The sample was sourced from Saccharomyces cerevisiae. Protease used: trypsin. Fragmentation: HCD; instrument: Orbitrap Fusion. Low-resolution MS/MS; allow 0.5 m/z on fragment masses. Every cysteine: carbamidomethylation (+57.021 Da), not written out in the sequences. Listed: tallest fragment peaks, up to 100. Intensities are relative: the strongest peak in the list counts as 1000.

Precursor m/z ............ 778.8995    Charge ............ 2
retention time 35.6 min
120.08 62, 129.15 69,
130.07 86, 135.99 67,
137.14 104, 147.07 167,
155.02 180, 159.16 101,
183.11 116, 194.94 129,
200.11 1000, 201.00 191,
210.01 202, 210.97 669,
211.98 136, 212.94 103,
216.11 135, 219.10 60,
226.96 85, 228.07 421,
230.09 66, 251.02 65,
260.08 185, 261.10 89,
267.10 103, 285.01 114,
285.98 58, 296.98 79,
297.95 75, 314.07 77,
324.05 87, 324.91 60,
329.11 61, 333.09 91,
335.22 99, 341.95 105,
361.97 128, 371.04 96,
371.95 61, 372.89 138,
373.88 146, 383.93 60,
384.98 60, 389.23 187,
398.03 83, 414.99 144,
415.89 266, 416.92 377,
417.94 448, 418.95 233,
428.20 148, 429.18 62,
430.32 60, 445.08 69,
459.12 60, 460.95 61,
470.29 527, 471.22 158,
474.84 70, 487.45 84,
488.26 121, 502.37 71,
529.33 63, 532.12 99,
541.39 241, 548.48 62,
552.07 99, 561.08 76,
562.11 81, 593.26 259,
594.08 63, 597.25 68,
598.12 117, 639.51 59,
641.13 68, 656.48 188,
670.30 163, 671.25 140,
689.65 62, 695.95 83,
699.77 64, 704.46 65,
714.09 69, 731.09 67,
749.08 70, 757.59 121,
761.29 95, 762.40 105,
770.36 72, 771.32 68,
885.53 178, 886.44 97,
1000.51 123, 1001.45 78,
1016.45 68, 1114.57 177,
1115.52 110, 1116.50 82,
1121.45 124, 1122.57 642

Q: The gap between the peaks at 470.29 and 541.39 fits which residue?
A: A gap of 71.10 fits alanine (A), residue mass 71.04.

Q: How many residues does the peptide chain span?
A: Length: 14 residues.

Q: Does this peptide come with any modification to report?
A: No.

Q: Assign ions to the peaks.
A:
129.15  y1-H2O
130.07  y1-NH3
147.07  y1
200.11  a2
210.01  b2-H2O
210.97  b2-NH3
228.07  b2
260.08  y2
314.07  a3
324.05  b3-H2O
470.29  y4
471.22  y4 isotope
529.33  a5
541.39  y5
670.30  y6
885.53  y8
886.44  y8 isotope
1000.51  y9
1001.45  y9 isotope
1016.45  b9
1114.57  y10
1115.52  y10 isotope

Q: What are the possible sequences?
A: NINTNDSQEAPILK (secure, 99%)

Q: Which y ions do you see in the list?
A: y1, y2, y4, y5, y6, y8, y9 and y10.

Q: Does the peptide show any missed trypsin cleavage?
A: There are none.

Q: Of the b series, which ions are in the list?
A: b2 and b9.